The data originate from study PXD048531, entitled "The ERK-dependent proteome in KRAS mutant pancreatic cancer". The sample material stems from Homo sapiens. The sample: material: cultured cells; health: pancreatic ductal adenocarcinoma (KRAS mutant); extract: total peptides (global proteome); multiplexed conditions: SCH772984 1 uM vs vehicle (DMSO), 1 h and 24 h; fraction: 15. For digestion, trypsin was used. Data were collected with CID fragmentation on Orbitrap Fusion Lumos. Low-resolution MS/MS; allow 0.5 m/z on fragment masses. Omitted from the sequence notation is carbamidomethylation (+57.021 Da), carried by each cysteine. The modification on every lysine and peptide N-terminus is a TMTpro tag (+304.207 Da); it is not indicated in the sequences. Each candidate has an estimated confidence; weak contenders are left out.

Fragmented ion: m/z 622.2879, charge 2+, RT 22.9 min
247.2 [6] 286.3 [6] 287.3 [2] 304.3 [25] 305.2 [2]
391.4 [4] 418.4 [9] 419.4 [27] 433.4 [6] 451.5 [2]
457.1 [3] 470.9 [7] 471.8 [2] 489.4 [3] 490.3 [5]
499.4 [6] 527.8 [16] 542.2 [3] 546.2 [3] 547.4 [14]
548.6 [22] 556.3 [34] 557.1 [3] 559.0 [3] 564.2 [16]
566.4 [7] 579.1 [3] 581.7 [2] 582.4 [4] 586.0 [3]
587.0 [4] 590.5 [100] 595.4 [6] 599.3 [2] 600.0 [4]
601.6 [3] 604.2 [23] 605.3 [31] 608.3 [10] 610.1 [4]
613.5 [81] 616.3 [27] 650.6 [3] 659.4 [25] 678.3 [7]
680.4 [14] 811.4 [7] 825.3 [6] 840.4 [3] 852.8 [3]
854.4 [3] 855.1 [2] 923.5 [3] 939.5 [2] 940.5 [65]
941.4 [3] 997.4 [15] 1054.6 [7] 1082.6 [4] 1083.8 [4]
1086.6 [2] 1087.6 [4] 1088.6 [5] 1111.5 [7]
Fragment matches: {"247.2": "y(3)", "304.3": "y(4)", "391.4": "a(1)", "419.4": "b(1)", "564.2": "y(6)", "566.4": "b(2)", "595.4": "a(3)", "604.2": "y(7)-NH3", "605.3": "b(3)-H2O", "613.5": "parent-H2O(2+)", "678.3": "y(8)", "680.4": "b(4)", "825.3": "y(9)", "923.5": "b(6)-NH3", "940.5": "b(6)", "941.4": "b(6) 13C", "997.4": "b(7)", "1054.6": "b(8)", "1111.5": "b(9)"}
Best match: NM[Oxidation]GGPYGGGN, probability 99%
Mods: oxidation on M2; Molecular formula: C45[13C]7H79N13[15N]2O18S; Mass error: -0.9 ppm; Bonds covered: 7 of 9; From protein: Heterogeneous nuclear ribonucleoproteins A2/B1 (HNRNPA2B1, P22626); Location: 326-335; Observed mass: 1242.561 Da; Order taken from the database: P5-Y6